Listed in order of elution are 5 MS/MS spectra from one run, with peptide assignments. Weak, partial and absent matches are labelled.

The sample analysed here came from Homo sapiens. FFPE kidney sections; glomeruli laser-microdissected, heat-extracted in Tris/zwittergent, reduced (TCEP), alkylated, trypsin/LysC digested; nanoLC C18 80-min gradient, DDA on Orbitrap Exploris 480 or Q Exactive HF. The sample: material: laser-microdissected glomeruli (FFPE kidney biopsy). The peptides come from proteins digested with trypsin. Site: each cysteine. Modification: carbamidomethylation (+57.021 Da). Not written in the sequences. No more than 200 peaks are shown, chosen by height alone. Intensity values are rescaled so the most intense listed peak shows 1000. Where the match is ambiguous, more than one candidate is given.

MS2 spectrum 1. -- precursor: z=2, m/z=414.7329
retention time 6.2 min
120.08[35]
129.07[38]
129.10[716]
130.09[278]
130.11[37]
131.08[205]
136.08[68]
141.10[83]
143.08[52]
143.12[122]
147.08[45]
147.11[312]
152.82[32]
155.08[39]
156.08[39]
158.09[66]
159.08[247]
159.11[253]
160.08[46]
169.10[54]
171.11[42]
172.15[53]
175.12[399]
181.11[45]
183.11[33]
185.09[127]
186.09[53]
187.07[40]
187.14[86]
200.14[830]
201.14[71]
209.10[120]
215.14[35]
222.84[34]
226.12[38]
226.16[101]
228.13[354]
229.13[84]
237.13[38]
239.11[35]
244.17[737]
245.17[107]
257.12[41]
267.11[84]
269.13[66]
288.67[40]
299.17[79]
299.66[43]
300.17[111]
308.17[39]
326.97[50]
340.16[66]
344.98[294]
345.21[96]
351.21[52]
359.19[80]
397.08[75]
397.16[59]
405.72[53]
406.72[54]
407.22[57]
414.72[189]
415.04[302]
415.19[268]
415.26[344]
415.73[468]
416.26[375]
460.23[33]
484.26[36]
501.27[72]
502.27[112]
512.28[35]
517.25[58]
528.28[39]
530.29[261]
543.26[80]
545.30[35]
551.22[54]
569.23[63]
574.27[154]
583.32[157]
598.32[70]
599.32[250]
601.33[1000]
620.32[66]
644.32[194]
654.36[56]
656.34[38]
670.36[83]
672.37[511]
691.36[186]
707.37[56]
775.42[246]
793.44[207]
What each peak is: 147.11 y1 +K; 244.17 y2 +P; 345.21 y3 +T; 530.29 y6 +GGA; 601.33 y7 +A; 672.37 y8 +A; 228.13 b2 +K[+27.9949]A; 299.17 b3 +A; 484.26 b6 +GGA; 130.09 y1-17; 226.16 y2-18; 512.28 y6-18; 583.32 y7-18; 654.36 y8-18; 129.10 a1; 200.14 a2; 405.72 parent-18(2+); 129.07 internal-AG; 143.08 internal-AA; 186.09 internal-AGG; 257.12 internal-AAGG; 130.11 a1+i; 201.14 a2+i; 245.17 y2+i
Sequences that fit: {"K[+27.9949]AAGGATPK": "90%"}

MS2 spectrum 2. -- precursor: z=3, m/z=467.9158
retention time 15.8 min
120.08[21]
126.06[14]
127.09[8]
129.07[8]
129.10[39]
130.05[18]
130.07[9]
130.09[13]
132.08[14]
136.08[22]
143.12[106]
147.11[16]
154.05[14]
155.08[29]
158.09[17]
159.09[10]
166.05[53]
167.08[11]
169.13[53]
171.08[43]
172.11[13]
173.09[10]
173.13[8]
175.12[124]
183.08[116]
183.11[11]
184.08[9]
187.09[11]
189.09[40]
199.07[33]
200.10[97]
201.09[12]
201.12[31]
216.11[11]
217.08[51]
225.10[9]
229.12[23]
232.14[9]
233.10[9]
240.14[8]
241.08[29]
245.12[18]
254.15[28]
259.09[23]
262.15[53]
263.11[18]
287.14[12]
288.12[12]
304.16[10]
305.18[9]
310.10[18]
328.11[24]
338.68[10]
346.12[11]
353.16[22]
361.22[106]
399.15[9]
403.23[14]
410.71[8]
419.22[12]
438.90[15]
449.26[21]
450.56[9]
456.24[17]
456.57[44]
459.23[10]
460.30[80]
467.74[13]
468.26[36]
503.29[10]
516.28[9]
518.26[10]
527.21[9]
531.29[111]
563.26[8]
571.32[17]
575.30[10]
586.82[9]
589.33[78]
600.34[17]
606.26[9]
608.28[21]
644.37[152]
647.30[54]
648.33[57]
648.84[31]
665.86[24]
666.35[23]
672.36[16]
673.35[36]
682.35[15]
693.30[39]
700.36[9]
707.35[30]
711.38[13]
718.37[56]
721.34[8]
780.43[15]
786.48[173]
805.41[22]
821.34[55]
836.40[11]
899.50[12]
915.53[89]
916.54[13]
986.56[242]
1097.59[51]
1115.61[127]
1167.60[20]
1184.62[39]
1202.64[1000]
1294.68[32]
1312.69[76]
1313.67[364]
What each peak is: 175.12 y1 +R; 304.16 y2 +E; 786.48 y6; 915.53 y7 +E; 986.56 y8 +A; 1115.61 y9 +E; 1202.64 y10 +S; 665.86 y11(2+) +Q; 200.10 b2 +AQ; 287.14 b3 +S; 158.09 y1-17; 449.26 y7-18(2+); 1097.59 y9-18; 1184.62 y10-18; 1312.69 y11-18; 1313.67 y11-17; 183.08 b2-17; 399.15 b4-17; 172.11 a2; 173.09 internal-EA-28; 189.09 internal-SE-28; 199.07 internal-SE-18; 201.09 internal-EA; 217.08 internal-SE; 288.12 internal-SEA; 143.12 imm(K(ac))
Sequences that fit: {"AQSEAEKLAK[+42.0106]ER": "55%", "AQSEAEK[+42.0106]LAKER": "35%"}
Too few site-determining ions to place the modification firmly.

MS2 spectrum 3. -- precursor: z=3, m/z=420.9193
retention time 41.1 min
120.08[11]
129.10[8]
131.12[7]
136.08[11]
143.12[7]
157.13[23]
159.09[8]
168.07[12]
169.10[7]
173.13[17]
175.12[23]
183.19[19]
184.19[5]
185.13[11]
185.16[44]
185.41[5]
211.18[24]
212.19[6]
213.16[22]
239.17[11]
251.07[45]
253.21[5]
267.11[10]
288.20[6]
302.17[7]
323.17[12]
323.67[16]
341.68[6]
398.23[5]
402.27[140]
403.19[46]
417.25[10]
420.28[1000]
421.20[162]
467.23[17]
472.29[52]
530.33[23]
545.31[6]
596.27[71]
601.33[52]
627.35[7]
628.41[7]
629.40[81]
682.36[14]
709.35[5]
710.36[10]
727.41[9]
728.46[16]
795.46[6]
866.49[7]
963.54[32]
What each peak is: 175.12 y1 +R; 288.20 y2 +L; 545.31 y4 +EQ; 682.36 y5 +H; 341.68 y5(2+); 795.46 y6 +I; 398.23 y6(2+); 866.49 y7 +A; 963.54 y8 +P; 185.13 b2 +AL; 157.13 a2
Sequences that fit: {"ALLPAIHEQLR": "90%"}

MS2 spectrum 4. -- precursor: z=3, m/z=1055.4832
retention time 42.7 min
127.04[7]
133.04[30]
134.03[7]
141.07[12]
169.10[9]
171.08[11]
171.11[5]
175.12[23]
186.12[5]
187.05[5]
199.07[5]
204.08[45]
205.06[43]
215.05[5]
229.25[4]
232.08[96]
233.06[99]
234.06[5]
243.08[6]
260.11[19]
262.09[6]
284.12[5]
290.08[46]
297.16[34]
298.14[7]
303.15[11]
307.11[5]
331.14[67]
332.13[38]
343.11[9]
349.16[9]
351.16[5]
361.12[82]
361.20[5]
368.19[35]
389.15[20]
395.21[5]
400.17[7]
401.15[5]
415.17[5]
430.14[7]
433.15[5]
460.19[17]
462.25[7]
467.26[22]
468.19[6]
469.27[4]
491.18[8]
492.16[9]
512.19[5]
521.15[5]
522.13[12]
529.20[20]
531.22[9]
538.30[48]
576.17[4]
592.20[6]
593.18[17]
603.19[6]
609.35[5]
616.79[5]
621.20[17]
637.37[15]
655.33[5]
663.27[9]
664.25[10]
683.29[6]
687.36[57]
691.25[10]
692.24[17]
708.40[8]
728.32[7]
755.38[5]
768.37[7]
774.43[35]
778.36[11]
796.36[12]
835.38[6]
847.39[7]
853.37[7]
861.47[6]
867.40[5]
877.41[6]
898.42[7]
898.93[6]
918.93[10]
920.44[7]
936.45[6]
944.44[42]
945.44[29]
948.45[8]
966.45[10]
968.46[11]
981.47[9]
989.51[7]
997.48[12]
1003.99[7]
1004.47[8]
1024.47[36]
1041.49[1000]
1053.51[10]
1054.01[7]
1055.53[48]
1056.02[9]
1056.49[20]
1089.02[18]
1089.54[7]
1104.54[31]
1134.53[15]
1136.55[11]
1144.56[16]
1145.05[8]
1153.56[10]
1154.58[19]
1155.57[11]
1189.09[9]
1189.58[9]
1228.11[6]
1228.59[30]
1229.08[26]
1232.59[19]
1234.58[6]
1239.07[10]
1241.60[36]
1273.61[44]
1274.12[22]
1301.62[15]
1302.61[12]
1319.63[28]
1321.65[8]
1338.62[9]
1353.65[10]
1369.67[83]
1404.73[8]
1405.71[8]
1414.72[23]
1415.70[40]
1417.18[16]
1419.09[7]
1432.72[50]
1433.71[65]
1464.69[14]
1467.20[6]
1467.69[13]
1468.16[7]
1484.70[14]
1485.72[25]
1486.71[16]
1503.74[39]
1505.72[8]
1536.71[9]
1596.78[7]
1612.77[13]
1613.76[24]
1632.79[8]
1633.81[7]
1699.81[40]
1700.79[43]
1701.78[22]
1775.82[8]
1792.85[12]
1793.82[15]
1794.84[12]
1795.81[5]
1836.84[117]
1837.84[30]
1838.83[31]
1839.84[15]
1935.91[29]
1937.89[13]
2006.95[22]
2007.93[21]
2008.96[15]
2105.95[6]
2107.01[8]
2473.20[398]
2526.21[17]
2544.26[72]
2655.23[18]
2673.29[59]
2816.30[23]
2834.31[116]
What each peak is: no ion series assigned
Sequences that fit: no confident match

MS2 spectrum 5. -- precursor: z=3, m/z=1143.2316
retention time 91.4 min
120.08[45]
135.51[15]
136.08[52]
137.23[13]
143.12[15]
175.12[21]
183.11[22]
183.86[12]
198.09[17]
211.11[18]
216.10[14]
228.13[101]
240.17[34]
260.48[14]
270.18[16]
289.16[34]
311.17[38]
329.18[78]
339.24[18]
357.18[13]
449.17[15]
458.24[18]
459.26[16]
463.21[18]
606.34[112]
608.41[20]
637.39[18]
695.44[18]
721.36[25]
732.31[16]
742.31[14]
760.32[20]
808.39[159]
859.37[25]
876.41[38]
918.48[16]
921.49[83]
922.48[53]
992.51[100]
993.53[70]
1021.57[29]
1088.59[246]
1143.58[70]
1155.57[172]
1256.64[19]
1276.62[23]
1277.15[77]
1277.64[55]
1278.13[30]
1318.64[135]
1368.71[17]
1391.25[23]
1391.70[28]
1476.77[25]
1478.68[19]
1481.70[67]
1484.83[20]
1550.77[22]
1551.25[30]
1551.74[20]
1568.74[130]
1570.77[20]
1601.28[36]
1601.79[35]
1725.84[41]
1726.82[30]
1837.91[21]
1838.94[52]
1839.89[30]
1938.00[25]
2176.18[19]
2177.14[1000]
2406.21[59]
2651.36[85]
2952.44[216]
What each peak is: 175.12 y1 +R; 289.16 y3 +GG; 459.26 y5 +AV; 606.34 y6 +F; 721.36 y7 +D; 808.39 y8 +S; 921.49 y9 +I; 992.51 y10 +A; 1155.57 y11 +Y; 1318.64 y12 +Y; 1481.70 y13 +Y; 1568.74 y14 +S; 2176.18 y19; 1088.59 y19(2+); 1276.62 y22(2+) +FND; 2651.36 y23 +V; 2952.44 y26 +GDE; 228.13 b2 +LN; 329.18 b3 +T; 876.41 b8; 211.11 b2-17; 311.17 b3-18; 458.24 b4-18; 760.32 b7-17; 859.37 b8-17; 198.09 internal-NT-18; 216.10 internal-NT; 449.17 internal-FGDE; 608.41 internal-PKVLK[+42.0106]; 695.44 internal-PKVLK[+42.0106]S; 120.08 imm(F); 136.08 imm(Y); 143.12 imm(K(ac))
Sequences that fit: {"LNTFGDEVFNDPKVLK[+42.0106]SYYYAISDFAVGGR": "55%", "LNTFGDEVFNDPK[+42.0106]VLKSYYYAISDFAVGGR": "35%"}
Too few site-determining ions to place the modification firmly.